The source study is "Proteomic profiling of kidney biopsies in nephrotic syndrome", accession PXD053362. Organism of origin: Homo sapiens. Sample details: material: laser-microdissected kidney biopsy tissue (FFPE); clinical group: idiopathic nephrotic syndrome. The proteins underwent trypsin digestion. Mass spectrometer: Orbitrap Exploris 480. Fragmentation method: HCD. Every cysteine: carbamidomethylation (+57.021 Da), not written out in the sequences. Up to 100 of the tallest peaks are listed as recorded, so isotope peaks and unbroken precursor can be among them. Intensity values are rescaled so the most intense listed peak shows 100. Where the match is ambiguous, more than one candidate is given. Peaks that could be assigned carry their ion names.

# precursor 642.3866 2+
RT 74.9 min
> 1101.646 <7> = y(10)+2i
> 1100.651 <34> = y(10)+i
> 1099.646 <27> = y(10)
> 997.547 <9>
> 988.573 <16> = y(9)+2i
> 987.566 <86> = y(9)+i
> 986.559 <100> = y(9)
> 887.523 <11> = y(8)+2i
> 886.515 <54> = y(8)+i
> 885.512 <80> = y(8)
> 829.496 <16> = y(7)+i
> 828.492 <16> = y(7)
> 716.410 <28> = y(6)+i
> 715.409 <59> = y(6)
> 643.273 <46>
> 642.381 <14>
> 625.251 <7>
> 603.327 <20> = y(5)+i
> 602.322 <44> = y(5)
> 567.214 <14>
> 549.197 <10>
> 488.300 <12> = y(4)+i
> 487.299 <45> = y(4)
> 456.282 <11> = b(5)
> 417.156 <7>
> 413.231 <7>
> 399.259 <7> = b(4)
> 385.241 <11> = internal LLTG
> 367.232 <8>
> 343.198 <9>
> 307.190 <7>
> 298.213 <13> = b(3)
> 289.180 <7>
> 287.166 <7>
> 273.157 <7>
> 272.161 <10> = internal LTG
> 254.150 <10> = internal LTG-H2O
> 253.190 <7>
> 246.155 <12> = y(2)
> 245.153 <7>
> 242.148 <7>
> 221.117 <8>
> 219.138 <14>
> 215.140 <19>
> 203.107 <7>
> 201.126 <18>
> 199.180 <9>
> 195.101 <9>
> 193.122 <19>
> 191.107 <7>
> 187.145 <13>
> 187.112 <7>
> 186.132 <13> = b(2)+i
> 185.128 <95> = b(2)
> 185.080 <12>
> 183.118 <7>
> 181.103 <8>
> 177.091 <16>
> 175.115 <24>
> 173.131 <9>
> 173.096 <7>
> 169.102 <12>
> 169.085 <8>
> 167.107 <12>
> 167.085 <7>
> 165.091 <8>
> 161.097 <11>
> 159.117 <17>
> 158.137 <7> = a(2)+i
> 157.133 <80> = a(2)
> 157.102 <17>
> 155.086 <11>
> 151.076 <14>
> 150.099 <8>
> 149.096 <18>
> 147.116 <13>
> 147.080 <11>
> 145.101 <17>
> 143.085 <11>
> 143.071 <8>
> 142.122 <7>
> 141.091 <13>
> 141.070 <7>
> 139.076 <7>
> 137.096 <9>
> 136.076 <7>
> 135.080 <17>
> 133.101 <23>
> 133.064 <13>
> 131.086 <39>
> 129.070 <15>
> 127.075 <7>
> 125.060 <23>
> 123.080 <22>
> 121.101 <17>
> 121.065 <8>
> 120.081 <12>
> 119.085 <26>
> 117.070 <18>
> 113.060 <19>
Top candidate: ALLTGLLDLQAR
How sure: 99%
Next best: n/a
Mods: none
Molecular formula: C57H102N16O17
Calculated monoisotopic mass: 1282.7609 Da
Precursor mass error: -1.7 ppm
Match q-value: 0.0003
Species: Homo sapiens
Precursor neutral mass: 1282.759 Da
Residues whose order the peaks leave open: A1-L2, L9-Q10, A11-R12